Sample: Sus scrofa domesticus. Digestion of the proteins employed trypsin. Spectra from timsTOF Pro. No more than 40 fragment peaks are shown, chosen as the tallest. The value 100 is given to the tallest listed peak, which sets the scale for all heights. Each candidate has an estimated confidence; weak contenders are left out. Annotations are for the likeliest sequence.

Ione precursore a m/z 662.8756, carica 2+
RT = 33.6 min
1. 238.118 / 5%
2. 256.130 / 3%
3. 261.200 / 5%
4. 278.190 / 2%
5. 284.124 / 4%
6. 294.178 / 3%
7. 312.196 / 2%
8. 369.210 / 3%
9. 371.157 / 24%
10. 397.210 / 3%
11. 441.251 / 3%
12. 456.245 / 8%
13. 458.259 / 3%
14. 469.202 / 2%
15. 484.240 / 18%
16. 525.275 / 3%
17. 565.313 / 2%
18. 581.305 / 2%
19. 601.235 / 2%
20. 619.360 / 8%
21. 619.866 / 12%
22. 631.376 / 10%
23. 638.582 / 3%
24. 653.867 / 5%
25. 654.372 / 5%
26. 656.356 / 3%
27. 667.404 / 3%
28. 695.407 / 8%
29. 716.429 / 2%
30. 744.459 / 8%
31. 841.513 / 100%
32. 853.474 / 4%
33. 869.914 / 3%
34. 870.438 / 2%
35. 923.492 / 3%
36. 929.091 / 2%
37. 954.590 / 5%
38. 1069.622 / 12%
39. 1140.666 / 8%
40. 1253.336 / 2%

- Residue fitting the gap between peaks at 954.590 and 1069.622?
  A residue mass of 115.027, that of aspartate (D), matches the observed gap of 115.032.

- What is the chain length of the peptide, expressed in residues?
  Peptide length = 13 residues.

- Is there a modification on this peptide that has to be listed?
  No, none.

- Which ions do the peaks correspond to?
  631.376 -> y6, 744.459 -> y7, 841.513 -> y8, 954.590 -> y9, 1069.622 -> y10, 1140.666 -> y11, 619.360 -> y12++, 256.130 -> b3, 371.157 -> b4, 484.240 -> b5, 923.492 -> b9, 238.118 -> b3-H2O, 456.245 -> a5, 653.867 -> p-H2O++, 284.124 -> int PAD, 397.210 -> int PADL, 619.866 -> y12++ isotope, 654.372 -> p-H2O++ isotope

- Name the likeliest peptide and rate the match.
  SPADLPLTQAALK (very high, 99%)